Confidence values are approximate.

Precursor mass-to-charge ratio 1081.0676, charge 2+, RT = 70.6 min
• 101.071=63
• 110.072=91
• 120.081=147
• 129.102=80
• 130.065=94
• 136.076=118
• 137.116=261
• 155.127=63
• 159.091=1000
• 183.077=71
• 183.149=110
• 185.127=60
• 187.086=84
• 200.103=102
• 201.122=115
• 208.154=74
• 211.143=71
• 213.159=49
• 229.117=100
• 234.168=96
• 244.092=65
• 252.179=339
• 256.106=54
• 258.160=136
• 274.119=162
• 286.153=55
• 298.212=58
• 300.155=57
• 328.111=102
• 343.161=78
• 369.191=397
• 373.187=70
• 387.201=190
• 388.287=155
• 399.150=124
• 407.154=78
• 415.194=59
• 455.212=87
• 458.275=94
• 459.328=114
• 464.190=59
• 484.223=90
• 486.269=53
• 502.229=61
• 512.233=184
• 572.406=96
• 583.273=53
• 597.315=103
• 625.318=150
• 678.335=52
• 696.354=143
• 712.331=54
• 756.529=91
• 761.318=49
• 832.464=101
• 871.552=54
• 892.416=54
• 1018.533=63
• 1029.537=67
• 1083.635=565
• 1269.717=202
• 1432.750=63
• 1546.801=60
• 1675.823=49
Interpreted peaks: 155.127 [y1 +K[Label:13C(6)15N(2)]], 252.179 [y2 +P], 388.287 [y3 +K[Label:13C(6)15N(2)]], 459.328 [y4 +A], 572.406 [y5 +L], 756.529 [y7 +AL], 871.552 [y8 +D], 1083.635 [y10 +PD], 1269.717 [y11 +W], 201.122 [b2 +LS], 387.201 [b3 +W], 486.269 [b4 +V], 892.416 [b7 +ENY], 137.116 [y1-18], 234.168 [y2-18], 369.191 [b3-18], 712.331 [b6-17], 458.275 [a4], 185.127 [int. AL], 208.154 [int. AK[Label:13C(6)15N(2)]], 229.117 [int. VE], 244.092 [int. EN], 256.106 [int. SW-18], 258.160 [int. WV-28], 274.119 [int. SW], 286.153 [int. WV], 298.212 [int. ALL], 300.155 [int. DAL], 328.111 [int. PDD], 343.161 [int. VEN], 373.187 [int. SWV], 399.150 [int. PDDA], 407.154 [int. ENY], 415.194 [int. WVE], 464.190 [int. NYW], 502.229 [int. SWVE], 512.233 [int. PDDAL], 625.318 [int. PDDALL], 136.076 [imm Y], 159.091 [imm W]
Candidates, best first:
#1 LSWVENYWPDDALLAK[Label:13C(6)15N(2)]PK[Label:13C(6)15N(2)] (prob. 0.99)
Formula: C90[13C]12H149N19[15N]4O28
Monoisotopic mass: 2160.1226 Da
Error: -0.9 ppm
Backbone bonds with an ion: 12 of 17
Protein match: Lysine-specific demethylase PHF2 (PHF2, O75151)
Position in protein: 215-232
Neutral mass: 2160.121 Da
Residues whose order the peaks leave open: L1-S2, E5-Y7, P9-D10, A12-L13

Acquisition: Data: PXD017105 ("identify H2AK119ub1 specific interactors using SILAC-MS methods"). The sample originates from Homo sapiens. Sample conditions: strain: HEK293T; material: nuclear extract pull-down; extract: mononucleosome pull-down, in-gel digest; bait: H2AK119ub1 mononucleosome and unmodified H2A mononucleosome mixed. Protein cleavage by trypsin. The instrument was Q Exactive, and the fragmentation method was HCD.